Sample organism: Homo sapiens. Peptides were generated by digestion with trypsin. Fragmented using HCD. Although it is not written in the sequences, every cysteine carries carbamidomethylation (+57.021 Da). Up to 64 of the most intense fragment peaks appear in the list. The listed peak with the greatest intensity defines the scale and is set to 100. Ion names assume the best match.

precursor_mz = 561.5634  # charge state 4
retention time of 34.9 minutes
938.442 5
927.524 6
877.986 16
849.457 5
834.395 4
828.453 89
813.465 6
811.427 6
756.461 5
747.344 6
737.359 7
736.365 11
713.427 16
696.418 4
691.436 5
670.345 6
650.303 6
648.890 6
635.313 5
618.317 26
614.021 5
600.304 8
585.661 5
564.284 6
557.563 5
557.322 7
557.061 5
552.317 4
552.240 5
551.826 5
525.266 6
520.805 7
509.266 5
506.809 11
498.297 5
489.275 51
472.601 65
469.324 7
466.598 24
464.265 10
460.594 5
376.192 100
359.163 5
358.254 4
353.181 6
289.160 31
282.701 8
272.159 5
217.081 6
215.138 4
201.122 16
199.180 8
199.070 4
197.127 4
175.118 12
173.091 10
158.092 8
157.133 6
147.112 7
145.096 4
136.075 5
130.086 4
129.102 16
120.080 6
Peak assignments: y1 175.118; y3 289.160; y4 376.192; y5 489.275; y6 618.317; y8 834.395; y13^3+ 472.601; b6 713.427; b7 828.453; b11^2+ 648.890; b14^2+ 813.465; b15^2+ 877.986; b15^3+ 585.661; y1-NH3 158.092; y4-NH3 359.163; y6-H2O 600.304; b7-NH3 811.427; b12-H2O^2+ 696.418; a2 201.122; p-H2O^4+ 557.061; int. SE-H2O 199.070; int. SE 217.081; int. ARLK 469.324
Proposed peptide: DLKRTVDARLKLSEELSGGR
Confidence: 0.90
Molecular formula: C94H167N31O32
Precursor mass error: -6.6 ppm
Organism: Homo sapiens
Neutral mass: 2242.224 Da
Order taken from the database: D1-V6, A8-K11, S13-E14